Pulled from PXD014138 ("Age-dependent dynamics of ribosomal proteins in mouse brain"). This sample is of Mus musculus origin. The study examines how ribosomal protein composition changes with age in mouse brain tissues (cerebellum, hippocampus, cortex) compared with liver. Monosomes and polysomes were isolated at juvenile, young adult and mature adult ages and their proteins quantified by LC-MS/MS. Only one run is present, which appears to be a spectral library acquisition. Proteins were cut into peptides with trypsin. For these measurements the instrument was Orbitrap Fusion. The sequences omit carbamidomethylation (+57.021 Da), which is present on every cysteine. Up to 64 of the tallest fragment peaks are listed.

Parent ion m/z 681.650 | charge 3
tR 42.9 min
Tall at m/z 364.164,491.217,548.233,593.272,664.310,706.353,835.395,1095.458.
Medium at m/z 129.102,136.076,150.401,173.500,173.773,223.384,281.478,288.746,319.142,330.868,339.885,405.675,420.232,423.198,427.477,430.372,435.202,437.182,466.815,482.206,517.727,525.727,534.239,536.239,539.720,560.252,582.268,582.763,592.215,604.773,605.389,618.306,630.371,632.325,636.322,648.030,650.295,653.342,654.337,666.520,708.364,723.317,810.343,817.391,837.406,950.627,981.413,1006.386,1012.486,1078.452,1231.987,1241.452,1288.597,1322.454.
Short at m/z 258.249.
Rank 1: (fo)-TGVHHYSGNNIELGTACGK
Confidence: 85%
Mods: formylation on the N-terminus
Chemical formula: C85H131N27O30S
Calculated mass: 2041.9276 Da
Taxon: Mus musculus
Neutral mass: 2041.928 Da
Annotation: 129.102 [y(1)-H2O]; 136.076 [immonium Y]; 364.164 [y(3)]; 405.675 [b(7)²⁺]; 423.198 [b(4)]; 435.202 [y(4)]; 482.206 [b(9)-H2O²⁺]; 491.217 [b(9)²⁺]; 539.720 [b(10)-NH3²⁺]; 548.233 [b(10)²⁺]; 560.252 [b(5)]; 593.272 [y(6)]; 604.773 [b(11)²⁺]; 706.353 [y(7)]; 723.317 [b(6)]; 810.343 [b(7)]; 817.391 [y(8)-H2O]; 835.395 [y(8)]; 981.413 [b(9)]; 1095.458 [b(10)]